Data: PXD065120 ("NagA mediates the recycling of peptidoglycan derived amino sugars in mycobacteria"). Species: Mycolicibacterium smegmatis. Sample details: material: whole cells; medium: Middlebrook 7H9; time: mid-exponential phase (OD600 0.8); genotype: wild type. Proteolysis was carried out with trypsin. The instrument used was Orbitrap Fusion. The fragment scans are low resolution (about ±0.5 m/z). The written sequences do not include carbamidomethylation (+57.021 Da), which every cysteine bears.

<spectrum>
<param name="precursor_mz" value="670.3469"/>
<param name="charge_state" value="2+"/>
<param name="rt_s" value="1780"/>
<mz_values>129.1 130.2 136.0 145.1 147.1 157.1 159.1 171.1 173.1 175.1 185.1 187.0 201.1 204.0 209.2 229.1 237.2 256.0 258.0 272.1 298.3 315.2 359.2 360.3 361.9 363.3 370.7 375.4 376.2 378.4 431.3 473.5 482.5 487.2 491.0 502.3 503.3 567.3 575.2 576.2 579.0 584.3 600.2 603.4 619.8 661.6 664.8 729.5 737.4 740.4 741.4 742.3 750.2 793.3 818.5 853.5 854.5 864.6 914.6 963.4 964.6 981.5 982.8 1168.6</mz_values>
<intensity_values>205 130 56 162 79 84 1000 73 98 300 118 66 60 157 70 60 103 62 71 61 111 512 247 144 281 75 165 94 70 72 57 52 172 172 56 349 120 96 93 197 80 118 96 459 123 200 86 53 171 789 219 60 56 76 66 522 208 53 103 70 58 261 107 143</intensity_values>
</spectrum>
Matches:
1. TAWQLHTAAGGAR 0.99
Mods: none
Chemical formula: C58H90N20O17
Monoisotopic mass: 1338.6793 Da
Mass error: -0.0 ppm
Explained intensity: 61%
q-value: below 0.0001
Source protein: Twin-arginine translocation pathway signal (MSMEI_6634, I7FP48)
Location: 129-141
Order taken from the database: A9-A12
Peak identities: 159.1 W immonium, 740.4 y8+, 853.5 y9+, 603.4 y7+, 502.3 y6+, 175.1 y1+, 361.9 y8-H2O++, 981.5 y10+, 359.2 b3+, 741.4 y8+ isotope, 854.5 y9+ isotope, 661.6 parent-H2O++, 487.2 b4+, 737.4 b6+, 370.7 y8++, 145.1 a2+, 619.8 y12++, 503.3 y6+ isotope, 584.3 y11++, 173.1 b2+, 600.2 b5+, 157.1 y1-H2O+, 229.1 y2-NH3+, 431.3 y5+